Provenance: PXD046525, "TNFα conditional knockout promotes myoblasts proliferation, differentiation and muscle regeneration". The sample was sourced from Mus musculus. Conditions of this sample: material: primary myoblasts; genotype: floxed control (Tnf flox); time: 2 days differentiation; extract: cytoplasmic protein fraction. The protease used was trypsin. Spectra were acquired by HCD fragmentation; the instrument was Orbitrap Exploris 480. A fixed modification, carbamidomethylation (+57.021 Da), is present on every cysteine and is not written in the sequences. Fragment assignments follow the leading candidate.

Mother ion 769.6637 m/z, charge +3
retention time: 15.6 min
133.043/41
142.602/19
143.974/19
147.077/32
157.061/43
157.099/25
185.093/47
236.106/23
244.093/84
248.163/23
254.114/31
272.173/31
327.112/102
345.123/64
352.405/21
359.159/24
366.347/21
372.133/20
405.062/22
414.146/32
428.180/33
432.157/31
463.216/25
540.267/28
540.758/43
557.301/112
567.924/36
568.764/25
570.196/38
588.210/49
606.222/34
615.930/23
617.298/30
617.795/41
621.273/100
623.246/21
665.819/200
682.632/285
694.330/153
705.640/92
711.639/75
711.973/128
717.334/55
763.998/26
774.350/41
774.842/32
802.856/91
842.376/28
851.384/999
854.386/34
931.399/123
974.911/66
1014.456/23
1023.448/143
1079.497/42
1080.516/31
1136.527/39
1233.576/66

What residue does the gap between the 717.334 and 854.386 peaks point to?
The peaks are 137.052 apart, matching histidine (H) with residue mass 137.059.

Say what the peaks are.
| m/z | ion |
|---|---|
| 272.173 | y2 |
| 557.301 | y5 |
| 717.334 | y6 |
| 854.386 | y7 |
| 463.216 | y8^2+ |
| 1079.497 | y10 |
| 540.267 | y10^2+ |
| 1136.527 | y11 |
| 568.764 | y11^2+ |
| 1233.576 | y12 |
| 617.298 | y12^2+ |
| 665.819 | y13^2+ |
| 694.330 | y14^2+ |
| 774.350 | y15^2+ |
| 802.856 | y16^2+ |
| 851.384 | y17^2+ |
| 931.399 | y18^2+ |
| 974.911 | y19^2+ |
| 1023.448 | y20^2+ |
| 682.632 | y20^3+ |
| 711.639 | y21^3+ |
| 359.159 | b4 |
| 606.222 | b6 |
| 842.376 | y17-H2O^2+ |
| 157.061 | b2-H2O |
| 244.093 | b3-H2O |
| 428.180 | b5-H2O |
| 588.210 | b6-H2O |
| 147.077 | a2 |
| 763.998 | parent-NH3^3+ |
| 157.099 | int. SP-CO |
| 185.093 | int. SP |
| 327.112 | int. PSC-H2O |
| 345.123 | int. PSC |
| 372.133 | int. PGCG |
| 432.157 | int. SPSC |
| 133.043 | imm(C(cam)) |
| 617.795 | y12^2+ isotope |
| 711.973 | y21^3+ isotope |

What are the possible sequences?
SSSPSCPGCGPPGPGAHCPSTPR (secure, 99%)